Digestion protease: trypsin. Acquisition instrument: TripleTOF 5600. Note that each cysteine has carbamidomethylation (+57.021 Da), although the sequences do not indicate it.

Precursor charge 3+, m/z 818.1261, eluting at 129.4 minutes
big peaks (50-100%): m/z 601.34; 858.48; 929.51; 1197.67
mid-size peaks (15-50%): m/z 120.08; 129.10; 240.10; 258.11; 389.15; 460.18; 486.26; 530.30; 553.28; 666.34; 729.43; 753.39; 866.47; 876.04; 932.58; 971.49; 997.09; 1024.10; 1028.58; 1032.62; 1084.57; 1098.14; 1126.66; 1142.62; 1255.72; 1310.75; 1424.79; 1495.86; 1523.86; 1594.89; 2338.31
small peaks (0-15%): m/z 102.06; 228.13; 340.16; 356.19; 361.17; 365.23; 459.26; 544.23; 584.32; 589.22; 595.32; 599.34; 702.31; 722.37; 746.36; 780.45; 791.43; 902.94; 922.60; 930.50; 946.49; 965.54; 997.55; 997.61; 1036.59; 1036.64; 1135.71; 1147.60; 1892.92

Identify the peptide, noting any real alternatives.
(+42.01)-ASGMAELLRLLLNVAEKAANVAR 0.99

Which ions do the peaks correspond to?
102.06 Imm-E, 228.13 LN internal, 240.10 b3-18, 258.11 b3, 356.19 AANV internal, 365.23 y7(2+), 389.15 b4, 459.26 y4, 460.18 b5, 486.26 b9(2+), 530.30 y5, 584.32 y6-17, 589.22 b6, 599.34 b11(2+), 601.34 y6, 702.31 b7, 729.43 y7, 780.45 y22(3+), 858.48 y8, 876.04 y16(2+), 929.51 y9, 932.58 y17(2+), 971.49 b9, 997.09 y18(2+), 997.55 b19(2+), 1024.10 y19-17(2+), 1028.58 y10, 1032.62 y19(2+), 1084.57 b10, 1098.14 y20(2+), 1126.66 y21(2+), 1142.62 y11, 1197.67 b11, 1255.72 y12, 1310.75 b12, 1424.79 b13, 1495.86 a14, 1523.86 b14, 1594.89 b15